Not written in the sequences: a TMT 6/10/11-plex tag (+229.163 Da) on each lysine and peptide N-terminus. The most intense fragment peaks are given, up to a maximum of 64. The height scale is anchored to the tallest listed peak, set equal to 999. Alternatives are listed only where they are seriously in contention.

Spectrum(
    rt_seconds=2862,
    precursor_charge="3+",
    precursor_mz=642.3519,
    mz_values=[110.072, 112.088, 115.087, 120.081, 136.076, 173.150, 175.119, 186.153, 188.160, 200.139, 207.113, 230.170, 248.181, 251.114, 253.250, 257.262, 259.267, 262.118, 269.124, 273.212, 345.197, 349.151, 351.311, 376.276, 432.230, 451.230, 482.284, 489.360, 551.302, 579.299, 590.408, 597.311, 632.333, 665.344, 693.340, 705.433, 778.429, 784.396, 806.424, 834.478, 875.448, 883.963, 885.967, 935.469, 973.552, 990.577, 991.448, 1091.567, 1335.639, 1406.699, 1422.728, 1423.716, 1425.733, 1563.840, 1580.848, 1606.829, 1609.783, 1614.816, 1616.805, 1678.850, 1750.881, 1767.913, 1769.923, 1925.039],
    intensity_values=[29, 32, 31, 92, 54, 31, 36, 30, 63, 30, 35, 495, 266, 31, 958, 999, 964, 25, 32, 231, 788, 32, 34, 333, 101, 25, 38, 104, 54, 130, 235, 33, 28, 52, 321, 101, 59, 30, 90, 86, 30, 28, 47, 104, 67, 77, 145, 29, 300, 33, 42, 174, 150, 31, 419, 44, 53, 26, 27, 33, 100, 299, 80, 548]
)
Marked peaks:
y1+ +K 376.276
y2+ +I 489.360
y3+ +T 590.408
y4+ +D 705.433
y5+ +E 834.478
y6+ +R 990.577
y11+ 1580.848
b1+ +N[Deamidated] 345.197
b2+ +S 432.230
b3+ +F 579.299
b4+ +N 693.340
b5+ +L 806.424
b6+ +E 935.469
b7+ +R 1091.567
b9+ +ED 1335.639
y6-NH3+ 973.552
a3+ 551.302
a4+ 665.344
a5+ 778.429
prec+ 1925.039
internal SFN 349.151
imm(R-NH3) 112.088
imm(F) 120.081
tag ion 230.170
Proposed peptide: N[Deamidated]SFNLEREDTIK, probability 99%
Mods: deamidation on N1
Precursor mass error: +1.6 ppm
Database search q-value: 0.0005
Observed mass: 1924.034 Da
Residues the ladder does not order: none

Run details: The sample derives from Lathyrus oleraceus subsp. oleraceus. Recorded for this sample: material: seed protein isolate. The digesting enzyme was trypsin. The instrument was Q Exactive.